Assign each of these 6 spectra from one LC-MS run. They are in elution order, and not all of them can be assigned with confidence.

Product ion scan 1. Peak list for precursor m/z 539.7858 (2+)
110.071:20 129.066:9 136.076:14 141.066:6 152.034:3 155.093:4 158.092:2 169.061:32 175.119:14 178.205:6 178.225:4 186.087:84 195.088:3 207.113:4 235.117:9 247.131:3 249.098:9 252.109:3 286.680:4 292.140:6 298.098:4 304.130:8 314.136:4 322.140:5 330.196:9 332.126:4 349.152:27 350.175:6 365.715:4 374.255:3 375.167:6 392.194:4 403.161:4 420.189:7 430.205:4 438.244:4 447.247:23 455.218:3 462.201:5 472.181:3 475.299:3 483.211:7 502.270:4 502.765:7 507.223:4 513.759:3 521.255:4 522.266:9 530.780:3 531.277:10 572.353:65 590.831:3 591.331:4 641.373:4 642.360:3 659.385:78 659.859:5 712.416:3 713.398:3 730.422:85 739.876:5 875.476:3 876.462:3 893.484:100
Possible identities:
* GQYASPTAKR (0.99)
Formula: C46H75N15O15
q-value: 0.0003
Measured neutral mass: 1077.557 Da
Termini: one end was not made by the enzyme
Assigned peaks:
110.071 20 unassigned
129.066 9 unassigned
136.076 14 immonium Y
141.066 6 unassigned
152.034 3 unassigned
155.093 4 unassigned
158.092 2 a2
169.061 32 b2-NH3
175.119 14 y1
178.205 6 unassigned
178.225 4 unassigned
186.087 84 b2
195.088 3 unassigned
207.113 4 unassigned
235.117 9 unassigned
247.131 3 unassigned
249.098 9 unassigned
252.109 3 unassigned
286.680 4 y5++
292.140 6 unassigned
298.098 4 unassigned
304.130 8 int. YAS-H2O
314.136 4 unassigned
322.140 5 int. YAS
330.196 9 y6++
332.126 4 b3-NH3
349.152 27 b3
350.175 6 unassigned
365.715 4 y7++
374.255 3 y3
375.167 6 unassigned
392.194 4 a4
403.161 4 b4-NH3
420.189 7 b4
430.205 4 unassigned
438.244 4 y8-H2O++
447.247 23 y8++
455.218 3 unassigned
462.201 5 unassigned
472.181 3 unassigned
475.299 3 y4
483.211 7 unassigned
502.270 4 y9-H2O++
502.765 7 y9-NH3++
507.223 4 b5
513.759 3 unassigned
521.255 4 unassigned
522.266 9 unassigned
530.780 3 p-H2O++
531.277 10 p-NH3++
572.353 65 y5
590.831 3 unassigned
591.331 4 unassigned
641.373 4 y6-H2O
642.360 3 y6-NH3
659.385 78 y6
659.859 5 unassigned
712.416 3 y7-H2O
713.398 3 y7-NH3
730.422 85 y7
739.876 5 unassigned
875.476 3 y8-H2O
876.462 3 y8-NH3
893.484 100 y8

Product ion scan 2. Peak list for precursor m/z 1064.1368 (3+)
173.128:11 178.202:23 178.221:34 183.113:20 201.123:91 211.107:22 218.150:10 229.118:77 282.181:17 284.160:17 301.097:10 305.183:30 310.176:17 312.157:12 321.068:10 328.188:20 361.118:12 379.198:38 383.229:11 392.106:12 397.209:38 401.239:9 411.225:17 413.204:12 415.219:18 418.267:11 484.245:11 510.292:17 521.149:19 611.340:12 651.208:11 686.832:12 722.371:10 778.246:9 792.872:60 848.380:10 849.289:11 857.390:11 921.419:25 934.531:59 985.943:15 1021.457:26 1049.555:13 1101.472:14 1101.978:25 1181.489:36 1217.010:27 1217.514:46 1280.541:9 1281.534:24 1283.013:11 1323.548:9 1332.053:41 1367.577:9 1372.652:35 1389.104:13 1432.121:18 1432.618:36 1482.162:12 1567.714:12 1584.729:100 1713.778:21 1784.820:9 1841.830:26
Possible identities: unknown
Measured neutral mass: 3189.389 Da

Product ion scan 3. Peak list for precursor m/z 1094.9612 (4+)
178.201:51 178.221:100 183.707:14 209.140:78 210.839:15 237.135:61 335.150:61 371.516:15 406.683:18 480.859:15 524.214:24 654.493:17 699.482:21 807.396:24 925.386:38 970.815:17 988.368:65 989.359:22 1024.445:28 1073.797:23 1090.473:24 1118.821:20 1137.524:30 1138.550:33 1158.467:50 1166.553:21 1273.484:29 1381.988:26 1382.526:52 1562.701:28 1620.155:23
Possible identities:
* HVDGDQC[Carbamidomethyl]LVLPLEHPC[Carbamidomethyl]SSLC[Carbamidomethyl]C[Carbamidomethyl]GHGTC[Carbamidomethyl]IDGIGSFSC[Carbamidomethyl]DC[Carbamidomethyl]R selected as M+1 (0.90)
Formula: C176H275N55O62S7
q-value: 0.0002
Measured neutral mass: 4375.816 Da (M+1 peak)
Assigned peaks:
178.201 51 unassigned
178.221 100 unassigned
183.707 14 unassigned
209.140 78 a2
210.839 15 unassigned
237.135 61 b2
335.150 61 y2
371.516 15 unassigned
406.683 18 unassigned
480.859 15 unassigned
524.214 24 b5
654.493 17 unassigned
699.482 21 unassigned
807.396 24 b14++
925.386 38 b8
970.815 17 unassigned
988.368 65 y8
989.359 22 unassigned
1024.445 28 b9
1073.797 23 unassigned
1090.473 24 p-NH3++++
1118.821 20 unassigned
1137.524 30 b10
1138.550 33 unassigned
1158.467 50 y10
1166.553 21 unassigned
1273.484 29 y11
1381.988 26 unassigned
1382.526 52 unassigned
1562.701 28 unassigned
1620.155 23 y28++

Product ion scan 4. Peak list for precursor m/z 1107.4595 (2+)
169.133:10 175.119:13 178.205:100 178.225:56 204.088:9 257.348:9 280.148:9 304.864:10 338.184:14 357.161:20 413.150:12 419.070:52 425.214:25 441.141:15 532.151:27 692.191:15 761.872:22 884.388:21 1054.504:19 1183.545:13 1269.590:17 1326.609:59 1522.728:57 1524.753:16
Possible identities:
* C[Pyro-carbamidomethyl]DC[Carbamidomethyl]IC[Carbamidomethyl]PVGSQGLAC[Carbamidomethyl]EVSYR (0.75)
Measured neutral mass: 2212.904 Da
Assigned peaks:
169.133 10 unassigned
175.119 13 y1
178.205 100 unassigned
178.225 56 unassigned
204.088 9 unassigned
257.348 9 unassigned
280.148 9 unassigned
304.864 10 unassigned
338.184 14 y2
357.161 20 int. C[Carbamidomethyl]PV
413.150 12 unassigned
419.070 52 b3
425.214 25 y3
441.141 15 unassigned
532.151 27 b4
692.191 15 b5
761.872 22 y14++
884.388 21 y7
1054.504 19 y9
1183.545 13 unassigned
1269.590 17 y11
1326.609 59 y12
1522.728 57 y14
1524.753 16 unassigned

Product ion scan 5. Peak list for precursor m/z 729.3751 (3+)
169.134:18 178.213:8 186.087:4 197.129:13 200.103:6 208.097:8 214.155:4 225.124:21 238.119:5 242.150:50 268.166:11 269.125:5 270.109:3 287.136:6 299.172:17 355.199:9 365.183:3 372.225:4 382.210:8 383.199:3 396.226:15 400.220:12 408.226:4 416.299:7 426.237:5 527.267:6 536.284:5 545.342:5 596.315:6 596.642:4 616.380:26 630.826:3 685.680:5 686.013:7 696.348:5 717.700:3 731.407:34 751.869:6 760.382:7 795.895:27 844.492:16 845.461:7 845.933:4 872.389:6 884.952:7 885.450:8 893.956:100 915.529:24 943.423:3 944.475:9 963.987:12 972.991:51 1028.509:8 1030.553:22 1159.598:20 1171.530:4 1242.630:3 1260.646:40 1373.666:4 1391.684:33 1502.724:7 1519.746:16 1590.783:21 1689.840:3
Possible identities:
* LQGTPVAQMTEDAIDAERLK (0.99)
Formula: C92H156N26O33S
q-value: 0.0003
Measured neutral mass: 2185.103 Da
Termini: one end was not made by the enzyme
Assigned peaks:
169.134 18 int. PV-CO
178.213 8 unassigned
186.087 4 int. QG
197.129 13 int. PV
200.103 6 int. AQ
208.097 8 unassigned
214.155 4 a2
225.124 21 b2-NH3
238.119 5 unassigned
242.150 50 b2
268.166 11 int. PVA
269.125 5 int. QGT-H2O
270.109 3 unassigned
287.136 6 int. QGT
299.172 17 b3
355.199 9 int. GTPV
365.183 3 unassigned
372.225 4 a4
382.210 8 b4-H2O
383.199 3 unassigned
396.226 15 int. PVAQ
400.220 12 b4
408.226 4 unassigned
416.299 7 y3
426.237 5 unassigned
527.267 6 int. PVAQM
536.284 5 unassigned
545.342 5 y4
596.315 6 unassigned
596.642 4 unassigned
616.380 26 y5
630.826 3 y11++
685.680 5 unassigned
686.013 7 unassigned
696.348 5 y12++
717.700 3 unassigned
731.407 34 y6
751.869 6 y13-NH3++
760.382 7 y13++
795.895 27 y14++
844.492 16 y7
845.461 7 unassigned
845.933 4 unassigned
872.389 6 unassigned
884.952 7 y16-H2O++
885.450 8 y16-NH3++
893.956 100 y16++
915.529 24 y8
943.423 3 unassigned
944.475 9 y17++
963.987 12 y18-H2O++
972.991 51 y18++
1028.509 8 y19-NH3++
1030.553 22 y9
1159.598 20 y10
1171.530 4 unassigned
1242.630 3 y11-H2O
1260.646 40 y11
1373.666 4 y12-H2O
1391.684 33 y12
1502.724 7 y13-NH3
1519.746 16 y13
1590.783 21 y14
1689.840 3 y15

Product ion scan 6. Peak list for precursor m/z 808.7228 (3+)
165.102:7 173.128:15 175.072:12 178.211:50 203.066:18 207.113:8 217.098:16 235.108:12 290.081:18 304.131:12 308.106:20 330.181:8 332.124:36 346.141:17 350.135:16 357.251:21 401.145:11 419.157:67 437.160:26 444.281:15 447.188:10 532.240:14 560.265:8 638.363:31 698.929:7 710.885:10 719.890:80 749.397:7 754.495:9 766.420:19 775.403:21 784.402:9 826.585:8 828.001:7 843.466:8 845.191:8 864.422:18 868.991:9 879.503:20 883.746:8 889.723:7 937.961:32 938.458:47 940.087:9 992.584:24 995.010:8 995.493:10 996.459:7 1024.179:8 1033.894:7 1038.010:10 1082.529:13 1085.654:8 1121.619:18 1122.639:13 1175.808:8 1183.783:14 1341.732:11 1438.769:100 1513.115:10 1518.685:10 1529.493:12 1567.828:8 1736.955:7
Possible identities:
* DSFSIFC[Carbamidomethyl]EPGYELLQGHSPLK (0.75)
Measured neutral mass: 2423.147 Da
Assigned peaks:
165.102 7 unassigned
173.128 15 unassigned
175.072 12 a2
178.211 50 unassigned
203.066 18 b2
207.113 8 int. SF-CO
217.098 16 int. SF-H2O
235.108 12 int. SF
290.081 18 int. C[Carbamidomethyl]E
304.131 12 unassigned
308.106 20 int. FC[Carbamidomethyl]
330.181 8 unassigned
332.124 36 b3-H2O
346.141 17 unassigned
350.135 16 b3
357.251 21 y3
401.145 11 unassigned
419.157 67 b4-H2O
437.160 26 b4
444.281 15 y4
447.188 10 int. EPGY
532.240 14 b5-H2O
560.265 8 unassigned
638.363 31 y6
698.929 7 unassigned
710.885 10 y13-H2O++
719.890 80 y13++
749.397 7 y7-NH3
754.495 9 unassigned
766.420 19 y7
775.403 21 y14-H2O++
784.402 9 y14++
826.585 8 unassigned
828.001 7 unassigned
843.466 8 unassigned
845.191 8 unassigned
864.422 18 y15++
868.991 9 unassigned
879.503 20 y8
883.746 8 unassigned
889.723 7 unassigned
937.961 32 y16++
938.458 47 y16++ 13C
940.087 9 unassigned
992.584 24 y9
995.010 8 unassigned
995.493 10 unassigned
996.459 7 unassigned
1024.179 8 unassigned
1033.894 7 unassigned
1038.010 10 y18++
1082.529 13 unassigned
1085.654 8 unassigned
1121.619 18 y10
1122.639 13 unassigned
1175.808 8 unassigned
1183.783 14 unassigned
1341.732 11 y12
1438.769 100 y13
1513.115 10 unassigned
1518.685 10 unassigned
1529.493 12 unassigned
1567.828 8 y14
1736.955 7 unassigned

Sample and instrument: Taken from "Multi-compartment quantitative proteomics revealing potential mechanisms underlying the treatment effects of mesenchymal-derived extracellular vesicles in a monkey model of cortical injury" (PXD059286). The sample was sourced from Macaca mulatta. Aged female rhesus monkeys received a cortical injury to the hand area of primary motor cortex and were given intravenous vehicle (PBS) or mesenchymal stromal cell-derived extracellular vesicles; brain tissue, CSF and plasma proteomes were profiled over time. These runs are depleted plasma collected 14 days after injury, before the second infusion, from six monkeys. The sample: material: depleted plasma; health: cortical injury of primary motor cortex; time: 14 days after injury (before second infusion). Digestion of the proteins employed trypsin. Spectra were acquired by HCD fragmentation; the instrument was Orbitrap Fusion Lumos.